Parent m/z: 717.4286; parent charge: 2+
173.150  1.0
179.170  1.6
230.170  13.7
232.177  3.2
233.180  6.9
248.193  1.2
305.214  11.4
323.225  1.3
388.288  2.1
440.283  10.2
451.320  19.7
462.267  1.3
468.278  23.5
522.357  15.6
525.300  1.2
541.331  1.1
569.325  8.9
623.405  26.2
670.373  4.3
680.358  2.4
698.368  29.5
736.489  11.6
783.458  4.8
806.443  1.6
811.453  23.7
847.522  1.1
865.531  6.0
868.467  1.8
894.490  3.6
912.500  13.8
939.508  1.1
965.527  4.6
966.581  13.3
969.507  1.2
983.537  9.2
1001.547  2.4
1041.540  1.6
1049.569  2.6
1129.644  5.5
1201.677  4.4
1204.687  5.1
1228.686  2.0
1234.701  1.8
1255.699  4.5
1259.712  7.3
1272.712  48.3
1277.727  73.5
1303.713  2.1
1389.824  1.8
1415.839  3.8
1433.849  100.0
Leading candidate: [+304.2071]-YTEITAK[+304.2071]
Reliability: confident
Mods: a TMTpro tag on the N-terminus and a TMTpro tag on K7; Formula: C53[13C]14H110N10[15N]4O19; Bond coverage: 6 of 6; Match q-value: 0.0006; Taxon: Python bivittatus
Annotated peaks: precursor (1433.849), b3 (698.368), y3 (623.405), b4 (811.453), b1 (468.278), y1 (451.320), y2 (522.357), b5 (912.500), y6 (966.581), y4 (736.489), tag ion (305.214), a1 (440.283), b6 (983.537), b2 (569.325), y5 (865.531), a4 (783.458), b6-H2O (965.527), a3 (670.373), b5-H2O (894.490), b3-H2O (680.358), y5-H2O (847.522), a2 (541.331)

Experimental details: This one is from Python bivittatus. The sample: material: heart ventricle tissue; mixed: pooled feeding timepoints (TMT multiplex). Protease: trypsin. For these measurements the instrument was Q Exactive HF-X. Peaks come from MaxQuant's processed lists, in which most multiply charged fragments are given as 1+.